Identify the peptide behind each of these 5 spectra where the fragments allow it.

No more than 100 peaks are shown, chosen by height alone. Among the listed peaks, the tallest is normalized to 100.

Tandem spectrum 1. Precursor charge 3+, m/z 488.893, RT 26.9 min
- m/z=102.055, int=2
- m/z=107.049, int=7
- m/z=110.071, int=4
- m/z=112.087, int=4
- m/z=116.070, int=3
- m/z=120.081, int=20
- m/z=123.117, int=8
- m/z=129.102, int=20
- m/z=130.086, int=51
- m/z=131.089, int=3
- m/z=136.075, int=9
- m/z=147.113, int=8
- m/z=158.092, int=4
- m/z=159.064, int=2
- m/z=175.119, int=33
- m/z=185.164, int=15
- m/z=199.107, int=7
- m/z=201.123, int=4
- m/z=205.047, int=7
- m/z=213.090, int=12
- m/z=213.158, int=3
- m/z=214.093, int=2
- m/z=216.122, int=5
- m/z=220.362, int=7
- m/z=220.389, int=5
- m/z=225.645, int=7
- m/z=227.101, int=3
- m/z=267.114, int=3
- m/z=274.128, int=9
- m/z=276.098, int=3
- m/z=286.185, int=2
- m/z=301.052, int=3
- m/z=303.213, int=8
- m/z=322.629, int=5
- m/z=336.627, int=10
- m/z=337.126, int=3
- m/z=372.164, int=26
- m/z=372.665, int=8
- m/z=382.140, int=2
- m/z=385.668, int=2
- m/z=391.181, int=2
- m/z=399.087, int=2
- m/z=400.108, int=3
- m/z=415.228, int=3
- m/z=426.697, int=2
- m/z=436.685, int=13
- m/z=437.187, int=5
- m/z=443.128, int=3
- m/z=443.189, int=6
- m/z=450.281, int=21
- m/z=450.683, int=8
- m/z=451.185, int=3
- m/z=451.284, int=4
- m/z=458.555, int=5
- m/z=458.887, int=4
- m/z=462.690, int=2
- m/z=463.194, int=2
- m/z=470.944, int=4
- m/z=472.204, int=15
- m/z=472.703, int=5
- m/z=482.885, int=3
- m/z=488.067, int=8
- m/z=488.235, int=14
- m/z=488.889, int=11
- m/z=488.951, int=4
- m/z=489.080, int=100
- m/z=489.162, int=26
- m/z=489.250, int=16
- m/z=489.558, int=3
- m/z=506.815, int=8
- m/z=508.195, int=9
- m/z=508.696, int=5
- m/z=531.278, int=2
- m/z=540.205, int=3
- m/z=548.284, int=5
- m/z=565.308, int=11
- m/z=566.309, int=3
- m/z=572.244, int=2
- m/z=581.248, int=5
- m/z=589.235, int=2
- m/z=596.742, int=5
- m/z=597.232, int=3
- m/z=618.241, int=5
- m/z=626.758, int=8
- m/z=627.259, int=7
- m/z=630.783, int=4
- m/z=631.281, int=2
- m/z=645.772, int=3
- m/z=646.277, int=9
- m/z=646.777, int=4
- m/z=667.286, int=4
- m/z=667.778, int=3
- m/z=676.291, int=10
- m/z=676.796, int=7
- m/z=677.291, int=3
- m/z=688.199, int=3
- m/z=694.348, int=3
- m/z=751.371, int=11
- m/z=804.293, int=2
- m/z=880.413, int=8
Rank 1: LVNFC(cam)VEDFKR + a calcium ion in place of two protons (+37.947 Da) (site open) (confidence 0.90)
Observed mass: 1463.657 Da
Annotation: imm(R-17) (112.087), imm(F) (120.081), y1-17 (158.092), y1 (175.119), a2 (185.164), b2 (213.158), y3^2+ (225.645), y2-17 (286.185), y2 (303.213), y3 (450.281), y3 13C (451.284), parent-18^3+ (482.885), parent^3+ (488.889), y4-17 (548.284), y4 (565.308), y4 13C (566.309), y9-17^2+ (618.241), y9^2+ (626.758), y9^2+ 13C (627.259), b10^2+ (645.772), y10-18^2+ (667.286), y10-17^2+ (667.778), y10^2+ (676.291), y10^2+ 13C (676.796)

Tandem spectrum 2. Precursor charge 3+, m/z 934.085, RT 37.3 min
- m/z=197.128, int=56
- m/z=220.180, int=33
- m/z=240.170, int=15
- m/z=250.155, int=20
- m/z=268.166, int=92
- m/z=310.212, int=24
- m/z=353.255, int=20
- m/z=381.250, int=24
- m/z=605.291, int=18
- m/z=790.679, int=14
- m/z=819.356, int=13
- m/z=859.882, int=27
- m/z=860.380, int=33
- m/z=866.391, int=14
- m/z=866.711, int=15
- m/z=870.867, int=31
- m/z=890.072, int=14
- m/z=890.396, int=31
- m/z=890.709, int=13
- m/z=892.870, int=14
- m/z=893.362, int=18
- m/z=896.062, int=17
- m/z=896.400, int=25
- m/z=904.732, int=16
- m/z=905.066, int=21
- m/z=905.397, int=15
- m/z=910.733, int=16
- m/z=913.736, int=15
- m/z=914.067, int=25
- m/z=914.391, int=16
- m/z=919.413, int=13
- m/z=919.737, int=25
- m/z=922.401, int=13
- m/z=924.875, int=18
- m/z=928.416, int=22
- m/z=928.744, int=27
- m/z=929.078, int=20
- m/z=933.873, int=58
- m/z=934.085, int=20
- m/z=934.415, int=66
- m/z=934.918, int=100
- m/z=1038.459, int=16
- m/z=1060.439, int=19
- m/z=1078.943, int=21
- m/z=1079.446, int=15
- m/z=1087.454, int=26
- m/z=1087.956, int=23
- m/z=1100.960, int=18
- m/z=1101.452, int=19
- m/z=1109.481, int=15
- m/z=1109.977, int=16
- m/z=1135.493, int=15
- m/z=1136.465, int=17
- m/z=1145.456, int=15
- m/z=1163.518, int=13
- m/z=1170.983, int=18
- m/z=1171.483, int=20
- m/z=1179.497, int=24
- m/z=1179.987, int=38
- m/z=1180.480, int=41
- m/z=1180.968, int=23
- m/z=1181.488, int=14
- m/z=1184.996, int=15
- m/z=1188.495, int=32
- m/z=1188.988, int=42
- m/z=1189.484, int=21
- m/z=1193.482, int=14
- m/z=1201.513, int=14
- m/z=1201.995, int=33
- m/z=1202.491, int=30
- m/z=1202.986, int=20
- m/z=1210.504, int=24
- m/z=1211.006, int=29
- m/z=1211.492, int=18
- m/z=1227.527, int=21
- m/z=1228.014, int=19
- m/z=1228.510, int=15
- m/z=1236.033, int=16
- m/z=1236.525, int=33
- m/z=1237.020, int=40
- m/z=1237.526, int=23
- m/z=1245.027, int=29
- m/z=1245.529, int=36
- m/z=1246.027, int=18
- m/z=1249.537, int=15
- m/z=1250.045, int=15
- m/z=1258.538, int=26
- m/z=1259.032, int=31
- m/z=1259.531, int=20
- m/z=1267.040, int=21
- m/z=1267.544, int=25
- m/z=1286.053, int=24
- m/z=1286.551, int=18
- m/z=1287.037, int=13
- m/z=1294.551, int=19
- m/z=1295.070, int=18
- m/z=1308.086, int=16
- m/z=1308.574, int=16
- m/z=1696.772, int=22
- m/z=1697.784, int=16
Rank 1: HTGEKPFRC(cam)ATC(cam)AYTTGHWDNYK (confidence 0.15); alternatively HVMYVWM(ox)DALINYYSSCFIDEGK (confidence 0.10); alternatively HVM(ox)YVWMDALINYYSSCFIDEGK (confidence 0.05); alternatively other (confidence 0.70)
Observed mass: 2799.233 Da
Annotation for the leading candidate: y7 (919.413), parent-17^3+ (928.416), parent-17^3+ 13C (928.744), parent-17^3+ 13C2 (929.078), parent^3+ (934.085), b18^2+ (1038.459), b20-18^2+ (1179.987), b20-18^2+ 13C (1180.480)

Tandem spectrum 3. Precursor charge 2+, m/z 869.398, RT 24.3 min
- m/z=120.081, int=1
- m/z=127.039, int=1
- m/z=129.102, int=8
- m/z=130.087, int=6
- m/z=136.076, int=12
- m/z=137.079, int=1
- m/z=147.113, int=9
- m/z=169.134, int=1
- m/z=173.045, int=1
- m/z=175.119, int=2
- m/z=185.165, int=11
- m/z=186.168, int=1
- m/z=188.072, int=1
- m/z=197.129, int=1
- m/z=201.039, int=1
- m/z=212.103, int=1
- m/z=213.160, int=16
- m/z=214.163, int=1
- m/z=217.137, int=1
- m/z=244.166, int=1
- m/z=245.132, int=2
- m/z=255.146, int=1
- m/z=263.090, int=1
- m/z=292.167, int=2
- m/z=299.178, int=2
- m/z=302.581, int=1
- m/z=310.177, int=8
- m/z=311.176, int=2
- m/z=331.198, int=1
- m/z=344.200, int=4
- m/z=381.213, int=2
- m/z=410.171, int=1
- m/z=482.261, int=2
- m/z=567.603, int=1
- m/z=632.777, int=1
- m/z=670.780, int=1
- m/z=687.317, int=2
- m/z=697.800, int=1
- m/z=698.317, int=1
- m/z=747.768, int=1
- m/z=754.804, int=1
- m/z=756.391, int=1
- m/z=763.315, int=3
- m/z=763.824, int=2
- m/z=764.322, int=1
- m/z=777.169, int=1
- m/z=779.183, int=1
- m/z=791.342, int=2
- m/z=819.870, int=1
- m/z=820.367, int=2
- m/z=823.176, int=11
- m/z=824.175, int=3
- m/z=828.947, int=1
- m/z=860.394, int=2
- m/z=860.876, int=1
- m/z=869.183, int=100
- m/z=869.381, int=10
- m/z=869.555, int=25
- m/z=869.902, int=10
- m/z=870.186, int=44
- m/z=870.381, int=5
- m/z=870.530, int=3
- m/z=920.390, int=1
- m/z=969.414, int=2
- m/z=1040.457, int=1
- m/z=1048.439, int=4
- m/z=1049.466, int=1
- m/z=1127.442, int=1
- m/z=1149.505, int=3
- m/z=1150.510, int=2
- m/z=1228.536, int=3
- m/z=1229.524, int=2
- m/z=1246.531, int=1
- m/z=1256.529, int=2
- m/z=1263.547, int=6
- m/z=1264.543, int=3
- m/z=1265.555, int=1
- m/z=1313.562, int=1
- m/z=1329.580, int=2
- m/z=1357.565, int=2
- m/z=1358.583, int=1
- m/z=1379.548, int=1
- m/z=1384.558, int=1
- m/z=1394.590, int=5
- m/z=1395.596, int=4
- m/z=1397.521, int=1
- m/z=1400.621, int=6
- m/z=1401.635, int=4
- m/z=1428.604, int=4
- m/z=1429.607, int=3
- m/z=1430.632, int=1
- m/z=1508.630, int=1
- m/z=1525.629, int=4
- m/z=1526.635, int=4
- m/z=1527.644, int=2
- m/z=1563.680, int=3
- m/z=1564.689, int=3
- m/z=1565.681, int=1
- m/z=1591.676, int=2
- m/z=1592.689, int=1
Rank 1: no confident match
Observed mass: 1736.781 Da

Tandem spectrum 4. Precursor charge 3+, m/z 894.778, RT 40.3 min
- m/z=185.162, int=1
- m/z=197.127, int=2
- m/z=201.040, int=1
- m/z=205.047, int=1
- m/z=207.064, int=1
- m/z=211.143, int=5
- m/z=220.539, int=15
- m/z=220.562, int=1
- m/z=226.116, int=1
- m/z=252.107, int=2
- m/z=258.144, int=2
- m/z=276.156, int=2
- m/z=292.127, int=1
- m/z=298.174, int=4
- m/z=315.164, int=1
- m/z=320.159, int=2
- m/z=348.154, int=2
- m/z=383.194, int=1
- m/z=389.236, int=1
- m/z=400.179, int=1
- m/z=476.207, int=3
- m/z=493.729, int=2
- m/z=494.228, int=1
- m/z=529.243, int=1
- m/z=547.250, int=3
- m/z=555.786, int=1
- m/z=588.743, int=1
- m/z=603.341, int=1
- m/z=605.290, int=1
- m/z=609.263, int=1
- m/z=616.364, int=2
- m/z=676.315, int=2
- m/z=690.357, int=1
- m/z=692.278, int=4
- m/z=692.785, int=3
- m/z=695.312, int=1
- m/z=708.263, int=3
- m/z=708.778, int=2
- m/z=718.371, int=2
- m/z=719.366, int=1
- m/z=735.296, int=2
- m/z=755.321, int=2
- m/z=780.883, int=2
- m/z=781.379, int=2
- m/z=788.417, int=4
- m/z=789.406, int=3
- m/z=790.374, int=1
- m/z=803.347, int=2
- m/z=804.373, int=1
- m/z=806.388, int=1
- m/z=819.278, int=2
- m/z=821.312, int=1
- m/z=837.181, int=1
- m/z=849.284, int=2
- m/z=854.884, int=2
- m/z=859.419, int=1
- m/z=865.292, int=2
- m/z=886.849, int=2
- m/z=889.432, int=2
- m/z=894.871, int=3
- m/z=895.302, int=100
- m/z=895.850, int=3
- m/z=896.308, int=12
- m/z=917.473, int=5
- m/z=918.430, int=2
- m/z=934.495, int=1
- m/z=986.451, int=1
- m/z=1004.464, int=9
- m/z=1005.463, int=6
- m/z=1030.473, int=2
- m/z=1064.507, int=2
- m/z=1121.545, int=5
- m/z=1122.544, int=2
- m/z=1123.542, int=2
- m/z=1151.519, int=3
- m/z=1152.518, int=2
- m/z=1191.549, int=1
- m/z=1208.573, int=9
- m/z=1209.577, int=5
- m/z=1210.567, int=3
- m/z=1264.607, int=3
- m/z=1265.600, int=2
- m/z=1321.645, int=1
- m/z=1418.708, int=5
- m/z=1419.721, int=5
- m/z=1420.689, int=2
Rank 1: (fo)-VGYQADKVDFIPISGFEGDNLIEK (confidence 0.90)
Cleavages seen: 17 of 23 | Observed mass: 2681.312 Da
Annotation: int(IP) (211.143), y2-18 (258.144), y2 (276.156), int(YQ) (292.127), int(PIS) (298.174), int(ADK) (315.164), a3 (320.159), b3 (348.154), y3 (389.236), int(GDNL) (400.179), b4 (476.207), b9-18^2+ (493.729), b9-18^2+ 13C (494.228), b5-18 (529.243), b5 (547.250), y5 (616.364), y7 (788.417), b7 (790.374), b8 (889.432), y8 (917.473), b9-18 (986.451), b9 (1004.464), b9 13C (1005.463), y9 (1064.507), y10 (1121.545), y10 13C (1122.544), a10 (1123.542), b10 (1151.519), b10 13C (1152.518), y11-17 (1191.549), y11 (1208.573), y11 13C (1209.577), b11 (1264.607), b11 13C (1265.600), y12 (1321.645), y13 (1418.708), y13 13C (1419.721)

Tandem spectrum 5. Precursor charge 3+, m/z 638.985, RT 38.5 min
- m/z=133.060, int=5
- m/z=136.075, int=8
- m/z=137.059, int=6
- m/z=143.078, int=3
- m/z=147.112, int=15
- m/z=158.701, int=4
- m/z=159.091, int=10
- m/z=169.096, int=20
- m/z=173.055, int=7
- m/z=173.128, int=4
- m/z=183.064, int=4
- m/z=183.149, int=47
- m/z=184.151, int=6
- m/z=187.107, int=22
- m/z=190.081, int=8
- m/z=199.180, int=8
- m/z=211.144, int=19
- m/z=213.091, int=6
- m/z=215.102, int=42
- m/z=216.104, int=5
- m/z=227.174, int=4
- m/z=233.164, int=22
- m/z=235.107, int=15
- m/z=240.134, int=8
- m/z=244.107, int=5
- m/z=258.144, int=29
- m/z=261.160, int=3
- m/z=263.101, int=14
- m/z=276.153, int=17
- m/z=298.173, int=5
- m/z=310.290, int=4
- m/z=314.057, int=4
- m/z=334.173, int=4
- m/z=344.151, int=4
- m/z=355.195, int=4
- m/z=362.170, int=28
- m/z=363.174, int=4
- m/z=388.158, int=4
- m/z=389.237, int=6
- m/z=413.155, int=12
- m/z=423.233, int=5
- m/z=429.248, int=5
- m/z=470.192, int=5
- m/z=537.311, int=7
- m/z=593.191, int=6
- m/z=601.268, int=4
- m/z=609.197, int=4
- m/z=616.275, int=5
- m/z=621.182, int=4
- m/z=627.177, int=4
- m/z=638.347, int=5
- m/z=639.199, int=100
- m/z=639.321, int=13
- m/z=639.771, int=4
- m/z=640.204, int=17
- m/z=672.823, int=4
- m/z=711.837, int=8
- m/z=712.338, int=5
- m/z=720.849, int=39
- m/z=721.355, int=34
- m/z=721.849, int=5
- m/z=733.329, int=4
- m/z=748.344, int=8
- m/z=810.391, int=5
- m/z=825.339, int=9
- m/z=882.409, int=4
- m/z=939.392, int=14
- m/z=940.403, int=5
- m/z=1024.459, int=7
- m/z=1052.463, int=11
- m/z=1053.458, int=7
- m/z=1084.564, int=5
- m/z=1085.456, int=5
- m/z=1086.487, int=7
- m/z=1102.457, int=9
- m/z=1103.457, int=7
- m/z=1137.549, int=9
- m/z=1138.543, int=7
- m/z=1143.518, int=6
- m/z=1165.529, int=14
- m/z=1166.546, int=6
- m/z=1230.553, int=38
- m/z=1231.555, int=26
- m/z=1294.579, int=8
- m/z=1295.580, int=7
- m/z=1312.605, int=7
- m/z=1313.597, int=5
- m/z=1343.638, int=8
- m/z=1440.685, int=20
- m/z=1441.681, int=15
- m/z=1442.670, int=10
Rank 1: VDFIPISGFEGDNLIEK + a sodium ion in place of a proton (+21.982 Da) (site open) (confidence 0.90)
Observed mass: 1913.933 Da
Annotation: y1 (147.112), int(IP-28) (183.149), int(IP-28) 13C (184.151), a2 (187.107), int(LI-28) (199.180), int(IP) (211.144), b2 (215.102), b2 13C (216.104), int(LI) (227.174), int(FI-28) (233.164), int(DF-28) (235.107), y2-18 (258.144), int(FI) (261.160), int(DF) (263.101), y2 (276.153), int(PIS) (298.173), a3 (334.173), int(PISG) (355.195), b3 (362.170), b3 13C (363.174), y3 (389.237), y13-18^2+ (711.837), y13-18^2+ 13C (712.338), y13^2+ (720.849), y13^2+ 13C (721.355), y7 (810.391), y10 (1143.518), y11 (1230.553), y11 13C (1231.555), y12 (1343.638), y13 (1440.685), y13 13C (1441.681)

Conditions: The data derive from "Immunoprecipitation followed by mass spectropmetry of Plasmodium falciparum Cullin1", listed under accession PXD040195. Organism: Plasmodium falciparum 3D7. Saponin-isolated parasites lysed in NP-40 buffer; GFP-Trap immunoprecipitation; SDS elution, short SDS-PAGE stacking, in-gel trypsin digestion; LC-MS/MS on Q Exactive HF with HCD fragmentation. Sample conditions: material: parasite lysate (asexual erythrocytic stages); genotype: GFP-expressing control; treatment: GFP-Trap immunoprecipitation; time: asynchronous culture; medium: RPMI 1640-albumax with human erythrocytes; extract: GFP-Trap eluate, in-gel tryptic digest. The protease here was trypsin. How were the spectra acquired? On Q Exactive HF, using HCD.